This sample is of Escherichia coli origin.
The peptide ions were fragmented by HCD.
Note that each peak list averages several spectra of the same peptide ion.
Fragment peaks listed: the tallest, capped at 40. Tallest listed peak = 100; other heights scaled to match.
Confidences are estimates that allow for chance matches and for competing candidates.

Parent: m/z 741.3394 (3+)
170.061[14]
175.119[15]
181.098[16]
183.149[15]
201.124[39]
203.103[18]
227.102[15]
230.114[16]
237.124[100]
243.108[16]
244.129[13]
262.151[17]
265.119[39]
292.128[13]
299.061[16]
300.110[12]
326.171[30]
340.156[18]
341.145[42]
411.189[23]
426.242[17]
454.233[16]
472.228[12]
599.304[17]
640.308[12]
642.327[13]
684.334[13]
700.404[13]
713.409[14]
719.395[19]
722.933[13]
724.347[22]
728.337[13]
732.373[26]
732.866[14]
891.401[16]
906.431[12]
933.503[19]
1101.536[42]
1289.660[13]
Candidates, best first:
1. TY(diox)NPQDIEQPLYEHWEK | 90%
Explained intensity: 10%
Backbone bonds with an ion: 4 of 16
Organism: Escherichia coli
Order not fixed by the main ion series: T1-N3, P4-Q9, P10-L11, E13-K17
Fragment annotation:
ion	m/z
y5	728.34
y6	891.40
y14++	906.43
y8	1101.54